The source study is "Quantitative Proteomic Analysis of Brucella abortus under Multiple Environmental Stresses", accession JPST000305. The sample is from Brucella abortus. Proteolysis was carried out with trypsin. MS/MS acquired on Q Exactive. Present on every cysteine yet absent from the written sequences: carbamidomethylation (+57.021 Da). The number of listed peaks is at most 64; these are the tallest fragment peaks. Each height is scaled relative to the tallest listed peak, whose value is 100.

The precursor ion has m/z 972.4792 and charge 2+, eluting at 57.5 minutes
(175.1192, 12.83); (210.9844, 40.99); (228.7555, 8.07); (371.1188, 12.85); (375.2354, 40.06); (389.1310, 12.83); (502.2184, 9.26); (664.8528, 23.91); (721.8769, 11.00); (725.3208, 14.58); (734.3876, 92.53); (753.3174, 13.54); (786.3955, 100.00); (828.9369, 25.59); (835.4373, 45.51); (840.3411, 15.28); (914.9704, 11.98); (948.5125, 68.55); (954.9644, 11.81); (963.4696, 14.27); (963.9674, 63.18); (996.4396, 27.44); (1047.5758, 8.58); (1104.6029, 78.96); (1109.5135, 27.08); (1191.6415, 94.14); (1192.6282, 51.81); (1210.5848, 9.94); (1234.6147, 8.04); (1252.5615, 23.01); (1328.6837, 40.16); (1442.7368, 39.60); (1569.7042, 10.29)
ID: DGDTINHSGVLTPFDLSR
Est. probability: 99%
PTMs: none
Mass error: +2.8 ppm
Matched intensity: 77%
From protein: Transcription termination/antitermination protein NusA (nusA, Q57AA2)
Location: 479-496
Species: Brucella abortus
Peak assignments:
(175.1192, 12.83) "y1"; (210.9844, 40.99) "unknown"; (228.7555, 8.07) "unknown"; (371.1188, 12.85) "b4-H2O"; (375.2354, 40.06) "y3"; (389.1310, 12.83) "b4"; (502.2184, 9.26) "b5"; (664.8528, 23.91) "y12++"; (721.8769, 11.00) "y13++"; (725.3208, 14.58) "a7"; (734.3876, 92.53) "y6"; (753.3174, 13.54) "b7"; (786.3955, 100.00) "unknown"; (828.9369, 25.59) "y15++"; (835.4373, 45.51) "y7"; (840.3411, 15.28) "b8"; (914.9704, 11.98) "y17++"; (948.5125, 68.55) "y8"; (954.9644, 11.81) "unknown"; (963.4696, 14.27) "p-H2O++"; (963.9674, 63.18) "p-NH3++"; (996.4396, 27.44) "b10"; (1047.5758, 8.58) "y9"; (1104.6029, 78.96) "y10"; (1109.5135, 27.08) "b11"; (1191.6415, 94.14) "y11"; (1192.6282, 51.81) "unknown"; (1210.5848, 9.94) "b12"; (1234.6147, 8.04) "unknown"; (1252.5615, 23.01) "unknown"; (1328.6837, 40.16) "y12"; (1442.7368, 39.60) "y13"; (1569.7042, 10.29) "b15"